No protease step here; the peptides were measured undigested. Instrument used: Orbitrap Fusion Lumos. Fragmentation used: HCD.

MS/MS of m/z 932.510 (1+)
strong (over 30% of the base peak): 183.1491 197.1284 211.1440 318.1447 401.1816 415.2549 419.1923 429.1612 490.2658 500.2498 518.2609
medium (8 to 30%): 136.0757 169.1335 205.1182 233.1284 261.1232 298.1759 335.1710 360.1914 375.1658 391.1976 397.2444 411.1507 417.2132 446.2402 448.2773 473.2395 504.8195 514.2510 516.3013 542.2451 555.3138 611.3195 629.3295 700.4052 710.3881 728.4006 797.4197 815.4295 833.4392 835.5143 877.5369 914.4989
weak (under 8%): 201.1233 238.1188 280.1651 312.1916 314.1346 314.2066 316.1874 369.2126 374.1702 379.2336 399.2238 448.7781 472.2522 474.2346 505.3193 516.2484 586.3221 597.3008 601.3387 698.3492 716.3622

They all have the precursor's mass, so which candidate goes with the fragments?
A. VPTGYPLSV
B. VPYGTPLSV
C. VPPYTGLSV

Choice B, VPYGTPLSV. Looking at matched b and y ions, we get 8 for A, 10 for B and 5 for C.

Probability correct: 99%
Fragment ions: [(205.1182, "y2+"), (415.2549, "y4+"), (516.3013, "y5+"), (833.4392, "y8+"), (197.1284, "b2+"), (360.1914, "b3+"), (417.2132, "b4+"), (518.2609, "b5+"), (728.4006, "b7+"), (815.4295, "b8+"), (397.2444, "y4-H2O+"), (555.3138, "y6-H2O+"), (500.2498, "b5-H2O+"), (597.3008, "b6-H2O+"), (710.3881, "b7-H2O+"), (797.4197, "b8-H2O+"), (169.1335, "a2+"), (490.2658, "a5+"), (700.4052, "a7+"), (914.4989, "p-H2O+"), (280.1651, "internal PLS-H2O"), (298.1759, "internal PLS"), (312.1916, "internal TPL"), (318.1447, "internal PYG"), (369.2126, "internal GTPL"), (399.2238, "internal TPLS"), (419.1923, "internal PYGT"), (516.2484, "internal PYGTP"), (629.3295, "internal PYGTPL"), (136.0757, "Y immonium")]